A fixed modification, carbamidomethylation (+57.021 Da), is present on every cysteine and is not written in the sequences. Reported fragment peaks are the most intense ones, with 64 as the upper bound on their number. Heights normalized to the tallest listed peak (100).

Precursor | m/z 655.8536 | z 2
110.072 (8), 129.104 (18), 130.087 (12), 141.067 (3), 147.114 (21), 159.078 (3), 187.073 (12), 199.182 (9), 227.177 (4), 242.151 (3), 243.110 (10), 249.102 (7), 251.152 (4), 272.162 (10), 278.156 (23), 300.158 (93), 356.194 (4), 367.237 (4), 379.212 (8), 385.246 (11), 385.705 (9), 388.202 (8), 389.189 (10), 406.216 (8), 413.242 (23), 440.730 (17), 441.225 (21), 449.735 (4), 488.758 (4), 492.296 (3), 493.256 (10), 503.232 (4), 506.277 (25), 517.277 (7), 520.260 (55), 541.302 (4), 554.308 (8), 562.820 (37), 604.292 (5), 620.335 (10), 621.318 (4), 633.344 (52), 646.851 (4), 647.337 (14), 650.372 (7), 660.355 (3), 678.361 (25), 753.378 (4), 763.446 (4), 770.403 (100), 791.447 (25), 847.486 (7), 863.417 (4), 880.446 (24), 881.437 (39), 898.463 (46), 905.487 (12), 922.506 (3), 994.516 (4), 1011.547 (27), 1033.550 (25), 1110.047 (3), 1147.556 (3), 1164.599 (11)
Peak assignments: 147.114 = y1 | 278.156 = y2 | 406.216 = y3 | 520.260 = y4 | 633.344 = y5 | 770.403 = y6 | 385.705 = y6(2+) | 898.463 = y7 | 449.735 = y7(2+) | 1011.547 = y8 | 506.277 = y8(2+) | 562.820 = y9(2+) | 620.335 = y10(2+) | 187.073 = b2 | 300.158 = b3 | 413.242 = b4 | 541.302 = b5 | 678.361 = b6 | 791.447 = b7 | 905.487 = b8 | 1033.550 = b9 | 517.277 = b9(2+) | 1164.599 = b10 | 129.104 = y1-H2O | 130.087 = y1-NH3 | 388.202 = y3-H2O | 389.189 = y3-NH3 | 503.232 = y4-NH3 | 753.378 = y6-NH3 | 881.437 = y7-NH3 | 441.225 = y7-NH3(2+) | 994.516 = y8-NH3 | 554.308 = y9-NH3(2+) | 660.355 = b6-H2O | 1147.556 = b10-NH3 | 159.078 = a2 | 272.162 = a3 | 385.246 = a4 | 646.851 = parent-H2O(2+) | 647.337 = parent-NH3(2+) | 199.182 = internal-LL-CO | 227.177 = internal-LL | 242.151 = internal-LQ | 243.110 = internal-NQ | 251.152 = internal-HI | 356.194 = internal-INQ | 379.212 = internal-LQH | 492.296 = internal-LLQH | 493.256 = internal-QHIN | 110.072 = immonium H
Peptide call: ADLLQHINQMK
Certainty: confident
Alternatives: none close
Mods: none | Formula: C56H95N17O17S | Explained intensity: 90% | Bond coverage: 10 of 10 | From protein: Receptor-type tyrosine-protein phosphatase U (PTPRU, Q92729) | Protein positions: 877-887 | Neutral mass: 1309.693 Da | Order not shown by the fragments: none

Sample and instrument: Sample organism: Homo sapiens. Fragmentation used: HCD.